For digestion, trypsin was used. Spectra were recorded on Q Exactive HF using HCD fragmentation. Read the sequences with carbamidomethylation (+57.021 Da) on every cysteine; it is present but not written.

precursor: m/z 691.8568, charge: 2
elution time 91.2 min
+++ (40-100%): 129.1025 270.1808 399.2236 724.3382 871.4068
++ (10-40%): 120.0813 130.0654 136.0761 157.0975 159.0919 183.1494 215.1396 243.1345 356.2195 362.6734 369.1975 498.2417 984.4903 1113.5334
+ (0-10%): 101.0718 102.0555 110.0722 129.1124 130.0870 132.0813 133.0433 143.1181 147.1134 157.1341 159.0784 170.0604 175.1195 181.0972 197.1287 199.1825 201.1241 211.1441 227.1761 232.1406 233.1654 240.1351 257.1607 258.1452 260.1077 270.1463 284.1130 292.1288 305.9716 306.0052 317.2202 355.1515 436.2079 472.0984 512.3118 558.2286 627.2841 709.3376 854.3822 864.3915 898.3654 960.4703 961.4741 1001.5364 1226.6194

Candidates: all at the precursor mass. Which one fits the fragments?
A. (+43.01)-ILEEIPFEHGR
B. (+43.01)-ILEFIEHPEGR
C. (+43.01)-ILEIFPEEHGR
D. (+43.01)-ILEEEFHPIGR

Option C. The b and y ions that match come to 10 for A, 10 for B, 16 for C and 8 for D.

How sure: 0.90
What each peak is: immonium E at 102.0555 | immonium H at 110.0722 | immonium F at 120.0813 | a1 at 129.1025 | immonium R at 129.1124 | b1 at 157.0975 | y1 at 175.1195 | LE-CO internal at 215.1396 | y2 at 232.1406 | LE internal at 243.1345 | b2 at 270.1808 | LEI internal at 356.2195 | y6 2+ at 362.6734 | y3 at 369.1975 | b3 at 399.2236 | y7 2+ at 436.2079 | y4 at 498.2417 | b4 at 512.3118 | y5 at 627.2841 | y6 at 724.3382 | y7-NH3 at 854.3822 | y7 at 871.4068 | y8 at 984.4903 | y9 at 1113.5334 | y10 at 1226.6194